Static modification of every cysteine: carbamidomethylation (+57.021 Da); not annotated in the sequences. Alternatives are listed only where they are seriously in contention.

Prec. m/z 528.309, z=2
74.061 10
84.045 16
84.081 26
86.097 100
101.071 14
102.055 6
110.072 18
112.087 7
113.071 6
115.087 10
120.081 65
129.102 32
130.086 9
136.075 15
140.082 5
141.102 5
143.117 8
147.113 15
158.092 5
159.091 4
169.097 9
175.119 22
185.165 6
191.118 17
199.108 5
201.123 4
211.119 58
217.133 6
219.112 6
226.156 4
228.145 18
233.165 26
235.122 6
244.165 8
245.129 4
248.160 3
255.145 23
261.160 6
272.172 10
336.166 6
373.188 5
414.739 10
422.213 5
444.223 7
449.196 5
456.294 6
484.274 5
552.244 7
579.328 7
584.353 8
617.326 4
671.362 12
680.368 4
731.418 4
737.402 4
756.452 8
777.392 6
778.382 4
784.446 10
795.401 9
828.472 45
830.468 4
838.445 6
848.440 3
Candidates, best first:
1. ARPFQALPR	99%
Calculated monoisotopic mass: 1054.6036 Da | Share of listed intensity explained: 58% | Bonds covered: 7 of 8 | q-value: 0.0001 | Source protein: Microprocessor complex subunit DGCR8 (DGCR8, Q8WYQ5) | Protein's organism: Homo sapiens | Residues whose order the peaks leave open: A1-R2
Ions assigned:
74.061 10 unassigned
84.045 16 immonium Q-17
84.081 26 unassigned
86.097 100 immonium L/I
101.071 14 immonium Q
102.055 6 unassigned
110.072 18 unassigned
112.087 7 immonium R-17
113.071 6 unassigned
115.087 10 unassigned
120.081 65 immonium F
129.102 32 unassigned
130.086 9 unassigned
136.075 15 unassigned
140.082 5 unassigned
141.102 5 unassigned
143.117 8 unassigned
147.113 15 unassigned
158.092 5 y(1)-17
159.091 4 unassigned
169.097 9 unassigned
175.119 22 y(1)
185.165 6 unassigned
191.118 17 unassigned
199.108 5 unassigned
201.123 4 unassigned
211.119 58 b(2)-17
217.133 6 internal PF-28
219.112 6 unassigned
226.156 4 unassigned
228.145 18 b(2)
233.165 26 unassigned
235.122 6 unassigned
244.165 8 unassigned
245.129 4 internal PF
248.160 3 unassigned
255.145 23 y(2)-17
261.160 6 unassigned
272.172 10 y(2)
336.166 6 unassigned
373.188 5 internal PFQ
414.739 10 y(7)(2+)
422.213 5 unassigned
444.223 7 internal PFQA
449.196 5 unassigned
456.294 6 y(4)
484.274 5 y(8)-17(2+)
552.244 7 unassigned
579.328 7 unassigned
584.353 8 y(5)
617.326 4 unassigned
671.362 12 b(6)
680.368 4 unassigned
731.418 4 y(6)
737.402 4 unassigned
756.452 8 a(7)
777.392 6 unassigned
778.382 4 unassigned
784.446 10 b(7)
795.401 9 unassigned
828.472 45 y(7)
830.468 4 unassigned
838.445 6 unassigned
848.440 3 unassigned

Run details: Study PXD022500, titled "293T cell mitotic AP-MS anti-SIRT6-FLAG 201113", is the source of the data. The sample under study is from Homo sapiens. Experimental condition: strain: HEK293T; material: cells; treatment: paclitaxel (mitotic arrest); time: mitosis; medium: DMEM with 10% fetal bovine serum; extract: anti-FLAG immunoprecipitation, in-gel digest. The enzyme used for digestion was trypsin. Fragmentation was carried out by HCD, with Q Exactive HF as the instrument.